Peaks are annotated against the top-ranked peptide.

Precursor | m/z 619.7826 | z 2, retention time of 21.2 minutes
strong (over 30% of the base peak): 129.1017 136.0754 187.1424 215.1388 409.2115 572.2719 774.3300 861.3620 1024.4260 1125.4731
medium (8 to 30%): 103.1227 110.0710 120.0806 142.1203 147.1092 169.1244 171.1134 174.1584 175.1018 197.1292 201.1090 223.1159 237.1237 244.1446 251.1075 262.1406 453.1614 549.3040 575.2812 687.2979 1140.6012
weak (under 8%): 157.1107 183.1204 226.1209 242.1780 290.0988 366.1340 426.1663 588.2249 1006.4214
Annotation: {"120.08": "F immonium", "129.10": "y(1)-H2O", "136.08": "Y immonium", "187.14": "a(2)", "197.13": "b(2)-H2O", "215.14": "b(2)", "262.14": "y(2)", "290.10": "internal-SSD", "409.21": "y(3)", "426.17": "internal-DYF", "453.16": "internal-YSSD", "572.27": "y(4)", "687.30": "y(5)", "774.33": "y(6)", "861.36": "y(7)", "1006.42": "y(8)-H2O", "1024.43": "y(8)", "1125.47": "y(9)"}
ID: ITYSSDYFDK (prob. 99%)
Explained intensity: 70% | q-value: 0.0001

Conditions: Digestion protease: trypsin.